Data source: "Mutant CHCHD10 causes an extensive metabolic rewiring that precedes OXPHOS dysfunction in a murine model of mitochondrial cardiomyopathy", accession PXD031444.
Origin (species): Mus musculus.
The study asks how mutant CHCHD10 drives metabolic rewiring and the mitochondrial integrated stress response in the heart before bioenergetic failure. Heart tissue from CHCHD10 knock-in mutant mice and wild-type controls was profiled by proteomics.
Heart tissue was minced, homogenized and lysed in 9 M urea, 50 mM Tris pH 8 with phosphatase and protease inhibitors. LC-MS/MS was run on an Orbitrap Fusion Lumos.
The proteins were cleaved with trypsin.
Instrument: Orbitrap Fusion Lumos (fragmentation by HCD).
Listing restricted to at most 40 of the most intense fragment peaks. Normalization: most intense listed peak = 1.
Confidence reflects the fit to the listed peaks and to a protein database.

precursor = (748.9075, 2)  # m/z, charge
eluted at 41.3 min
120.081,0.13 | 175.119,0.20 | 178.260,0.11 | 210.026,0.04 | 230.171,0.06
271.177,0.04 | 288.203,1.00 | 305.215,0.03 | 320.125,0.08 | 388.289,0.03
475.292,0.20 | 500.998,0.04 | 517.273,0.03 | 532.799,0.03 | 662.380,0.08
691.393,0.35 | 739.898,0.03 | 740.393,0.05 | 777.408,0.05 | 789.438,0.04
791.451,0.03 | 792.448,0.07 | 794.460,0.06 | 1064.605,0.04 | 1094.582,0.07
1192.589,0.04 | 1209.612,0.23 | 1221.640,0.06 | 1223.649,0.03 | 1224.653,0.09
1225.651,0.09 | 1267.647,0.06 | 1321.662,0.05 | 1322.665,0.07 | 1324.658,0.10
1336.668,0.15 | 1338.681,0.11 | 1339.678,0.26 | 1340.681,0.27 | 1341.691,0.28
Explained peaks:
175.119: y(1) +R
288.203: y(2) +L
517.273: y(4) +ND
475.292: y(5) 2+ +K(+304.21)
1064.605: y(6) +D
691.393: y(9) 2+ +GFI
320.125: b(3) +DGF
1094.582: b(7)
1209.612: b(8) +D
271.177: y(2)-NH3
1192.589: b(8)-NH3
739.898: precursor-H2O 2+
740.393: precursor-NH3 2+
662.380: int DK(+304.21)N
777.408: int DK(+304.21)ND
120.081: imm(F)
305.215: intact tag
Top hit: DGFIDK(+304.21)NDLR
Estimated probability: 0.99
Elemental formula: C59[13C]7H106N16[15N]2O21; Precursor error: +3.3 ppm; Backbone bonds with an ion: 8 of 9; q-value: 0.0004; Protein: Myosin regulatory light chain 2, ventricular/cardiac muscle isoform (Myl2, P51667); Protein positions: 41-50; Neutral mass: 1495.800 Da; Stretches of unproven order: G2-F3